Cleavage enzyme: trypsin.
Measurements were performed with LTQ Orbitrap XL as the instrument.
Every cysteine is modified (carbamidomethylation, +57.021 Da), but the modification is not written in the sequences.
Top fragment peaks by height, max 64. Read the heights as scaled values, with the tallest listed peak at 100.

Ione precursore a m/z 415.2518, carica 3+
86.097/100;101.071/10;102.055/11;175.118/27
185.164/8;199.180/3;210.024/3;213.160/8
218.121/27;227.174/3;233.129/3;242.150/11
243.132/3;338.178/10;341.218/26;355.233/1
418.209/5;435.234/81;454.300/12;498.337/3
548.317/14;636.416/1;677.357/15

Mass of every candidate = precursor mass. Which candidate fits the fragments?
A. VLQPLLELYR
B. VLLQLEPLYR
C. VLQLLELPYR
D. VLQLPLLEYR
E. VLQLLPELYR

Result: C, VLQLLELPYR. The b and y ion matches total 4 for A, 6 for B, 9 for C, 5 for D and 6 for E.

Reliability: 99%
Peak annotations:
175.118,y1
338.178,y2
435.234,y3
218.121,y3²⁺
548.317,y4
677.357,y5
213.160,b2
341.218,b3
454.300,b4
418.209,y3-NH3
185.164,a2
199.180,internal-LL-CO
227.174,internal-LL
242.150,internal-LQ
243.132,internal-LE
355.233,internal-LQL
86.097,Imm-L/I
101.071,Imm-Q
102.055,Imm-E